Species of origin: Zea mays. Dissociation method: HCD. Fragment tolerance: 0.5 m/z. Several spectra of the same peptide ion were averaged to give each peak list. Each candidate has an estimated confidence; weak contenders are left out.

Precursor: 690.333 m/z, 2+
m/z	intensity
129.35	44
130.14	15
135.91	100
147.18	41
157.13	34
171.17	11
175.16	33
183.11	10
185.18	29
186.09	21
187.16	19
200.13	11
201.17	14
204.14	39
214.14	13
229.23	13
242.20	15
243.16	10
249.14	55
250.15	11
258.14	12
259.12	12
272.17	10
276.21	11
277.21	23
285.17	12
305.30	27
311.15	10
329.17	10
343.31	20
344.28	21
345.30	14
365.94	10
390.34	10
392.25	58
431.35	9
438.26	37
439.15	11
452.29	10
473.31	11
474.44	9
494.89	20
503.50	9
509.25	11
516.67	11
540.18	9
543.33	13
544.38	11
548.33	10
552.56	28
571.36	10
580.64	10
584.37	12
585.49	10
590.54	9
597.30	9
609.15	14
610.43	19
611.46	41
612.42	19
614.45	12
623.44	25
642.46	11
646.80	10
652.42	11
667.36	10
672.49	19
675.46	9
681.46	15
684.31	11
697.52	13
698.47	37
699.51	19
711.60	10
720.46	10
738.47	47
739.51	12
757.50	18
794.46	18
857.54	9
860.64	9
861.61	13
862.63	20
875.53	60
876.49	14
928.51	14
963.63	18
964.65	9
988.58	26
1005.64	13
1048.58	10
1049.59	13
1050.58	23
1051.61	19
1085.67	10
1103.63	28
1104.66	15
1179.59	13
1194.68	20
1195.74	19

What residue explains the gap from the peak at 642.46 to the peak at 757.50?
Peak-to-peak difference 115.04; matches aspartate (D), residue mass 115.03.

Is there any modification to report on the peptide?
The answer is no.

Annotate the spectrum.
147.18 (y1+), 204.14 (y2+), 305.30 (y3+), 452.29 (y4+), 509.25 (y5+), 623.44 (y6+), 738.47 (y7+), 875.53 (y8+), 438.26 (y8++), 988.58 (y9+), 494.89 (y9++), 1103.63 (y10+), 552.56 (y10++), 277.21 (b2+), 392.25 (b3+), 642.46 (b5+), 757.50 (b6+), 928.51 (b8+), 720.46 (y7-H2O+), 249.14 (a2+), 614.45 (a5+), 681.46 (precursor-H2O++), 739.51 (y7+ iso1), 876.49 (y8+ iso1), 1104.66 (y10+ iso1)

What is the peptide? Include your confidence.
{"YLDLHDNGFTGK": 0.99}